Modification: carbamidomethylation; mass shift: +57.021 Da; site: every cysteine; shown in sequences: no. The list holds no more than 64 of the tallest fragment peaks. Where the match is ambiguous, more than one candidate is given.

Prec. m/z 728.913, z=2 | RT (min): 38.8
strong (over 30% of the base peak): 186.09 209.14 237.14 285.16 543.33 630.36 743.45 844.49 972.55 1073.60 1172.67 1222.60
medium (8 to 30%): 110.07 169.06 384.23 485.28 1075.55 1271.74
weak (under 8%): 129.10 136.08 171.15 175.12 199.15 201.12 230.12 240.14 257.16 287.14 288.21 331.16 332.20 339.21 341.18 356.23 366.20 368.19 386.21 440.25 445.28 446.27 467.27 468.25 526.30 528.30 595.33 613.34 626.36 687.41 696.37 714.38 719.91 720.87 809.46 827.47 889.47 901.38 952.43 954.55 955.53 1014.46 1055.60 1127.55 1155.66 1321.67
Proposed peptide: GQVVTQTLSPGTIR
ID confidence: 0.99
Modified residues: none | Elemental formula: C62H109N19O21 | Calculated mass: 1455.8045 Da | Explained intensity: 74% | Species: Homo sapiens | Neutral mass: 1455.811 Da
Ions assigned: 169.06 is b2-NH3 | 171.15 is int VV-CO | 175.12 is y1 | 186.09 is b2 | 199.15 is int VV | 201.12 is int VT | 230.12 is int TQ | 257.16 is a3 | 285.16 is b3 | 288.21 is y2 | 331.16 is int TQT | 356.23 is a4 | 384.23 is b4 | 446.27 is y4 | 467.27 is b5-H2O | 468.25 is b5-NH3 | 485.28 is b5 | 526.30 is y5-NH3 | 528.30 is y10-H2O++ | 543.33 is y5 | 595.33 is b6-H2O | 613.34 is b6 | 630.36 is y6 | 696.37 is b7-H2O | 714.38 is b7 | 719.91 is prec-H2O++ | 743.45 is y7 | 809.46 is b8-H2O | 827.47 is b8 | 844.49 is y8 | 955.53 is y9-NH3 | 972.55 is y9 | 1055.60 is y10-H2O | 1073.60 is y10 | 1172.67 is y11 | 1271.74 is y12

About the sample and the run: Sample source (organism): Homo sapiens. Fragmentation used: HCD.